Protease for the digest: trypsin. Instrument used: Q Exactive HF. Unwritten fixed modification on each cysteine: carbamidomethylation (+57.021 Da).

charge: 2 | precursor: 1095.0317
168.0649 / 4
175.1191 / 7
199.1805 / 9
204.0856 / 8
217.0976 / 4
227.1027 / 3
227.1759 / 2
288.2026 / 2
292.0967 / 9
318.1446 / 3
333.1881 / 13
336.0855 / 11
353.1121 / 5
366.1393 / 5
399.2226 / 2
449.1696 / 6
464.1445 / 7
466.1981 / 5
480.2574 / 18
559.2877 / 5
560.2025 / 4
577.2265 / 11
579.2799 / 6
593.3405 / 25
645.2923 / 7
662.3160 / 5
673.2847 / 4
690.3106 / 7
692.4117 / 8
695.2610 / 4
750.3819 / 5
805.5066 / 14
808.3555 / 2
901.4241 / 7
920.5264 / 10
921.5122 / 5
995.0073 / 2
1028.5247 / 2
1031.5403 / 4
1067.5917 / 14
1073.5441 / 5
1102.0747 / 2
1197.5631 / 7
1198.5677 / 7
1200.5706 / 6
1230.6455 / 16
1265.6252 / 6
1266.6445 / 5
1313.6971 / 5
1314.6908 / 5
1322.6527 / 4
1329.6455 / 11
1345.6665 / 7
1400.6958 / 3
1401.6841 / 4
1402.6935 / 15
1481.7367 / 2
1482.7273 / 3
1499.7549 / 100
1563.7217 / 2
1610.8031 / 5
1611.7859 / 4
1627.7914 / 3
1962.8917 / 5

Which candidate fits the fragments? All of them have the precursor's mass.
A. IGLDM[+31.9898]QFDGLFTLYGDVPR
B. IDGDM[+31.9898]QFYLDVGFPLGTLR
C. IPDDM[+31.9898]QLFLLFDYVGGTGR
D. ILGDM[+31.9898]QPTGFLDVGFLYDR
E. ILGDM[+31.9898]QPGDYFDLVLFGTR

It is E, ILGDM[+31.9898]QPGDYFDLVLFGTR.

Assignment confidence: fairly confident
Assigned peaks:
* 175.1191 = y1
* 199.1805 = a2
* 227.1759 = b2
* 292.0967 = internal-M[+31.9898]Q
* 333.1881 = y3
* 336.0855 = internal-GDM[+31.9898]
* 399.2226 = b4
* 449.1696 = internal-LGDM[+31.9898]
* 464.1445 = internal-GDM[+31.9898]Q
* 480.2574 = y4
* 593.3405 = y5
* 662.3160 = a6
* 673.2847 = b6-NH3
* 690.3106 = b6
* 692.4117 = y6
* 750.3819 = y13^2+
* 805.5066 = y7
* 920.5264 = y8
* 1067.5917 = y9
* 1230.6455 = y10
* 1345.6665 = y11
* 1402.6935 = y12
* 1481.7367 = y13-H2O
* 1482.7273 = y13-NH3
* 1499.7549 = y13
* 1610.8031 = y14-NH3
* 1627.7914 = y14
* 1962.8917 = y17